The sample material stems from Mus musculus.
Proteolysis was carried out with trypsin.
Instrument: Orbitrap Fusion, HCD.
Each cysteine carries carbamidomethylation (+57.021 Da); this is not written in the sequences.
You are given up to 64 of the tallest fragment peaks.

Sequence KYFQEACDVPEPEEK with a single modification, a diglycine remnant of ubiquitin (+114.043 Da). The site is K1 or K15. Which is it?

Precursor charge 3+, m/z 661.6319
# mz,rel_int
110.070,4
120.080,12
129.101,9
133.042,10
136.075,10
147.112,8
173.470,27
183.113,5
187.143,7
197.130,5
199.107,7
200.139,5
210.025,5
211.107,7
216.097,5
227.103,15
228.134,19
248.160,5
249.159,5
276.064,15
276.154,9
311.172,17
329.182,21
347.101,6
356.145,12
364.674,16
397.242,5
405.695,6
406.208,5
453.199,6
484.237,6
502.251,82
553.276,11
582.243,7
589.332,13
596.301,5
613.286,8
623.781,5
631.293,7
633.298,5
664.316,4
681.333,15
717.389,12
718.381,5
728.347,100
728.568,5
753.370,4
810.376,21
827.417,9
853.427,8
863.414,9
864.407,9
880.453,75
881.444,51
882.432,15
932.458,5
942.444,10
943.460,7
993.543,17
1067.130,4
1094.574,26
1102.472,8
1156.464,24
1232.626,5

The evidence from y4 at 502.251, y6 at 728.347 and b8 at 1156.464 fits K1 and not K15. K1 bears the modification, and the peptide is K(gg)YFQEACDVPEPEEK.

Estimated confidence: 99%
Matched peaks:
F immonium	120.080
y1-H2O	129.101
C(cam) immonium	133.042
Y immonium	136.075
y1	147.112
int VP	197.130
int PE-CO	199.107
int PE	227.103
int CD	276.064
y2	276.154
int ACD	347.101
int EPE	356.145
y6 2+	364.674
b5 2+	405.695
b2	406.208
int PEPE	453.199
y4-H2O	484.237
y4	502.251
b3	553.276
int PEPEE	582.243
y5-H2O	613.286
y5	631.293
b4-NH3	664.316
b4	681.333
y6	728.347
b5	810.376
y7	827.417
b6-H2O	863.414
y8	942.444
y9	1102.472
b8	1156.464
Looks chimeric with: LNTIYQNNLTK (2+, m/z 661.36): b2 228.134, y2 248.160, b3 329.182, y5 589.332, y6 717.389, y7 880.453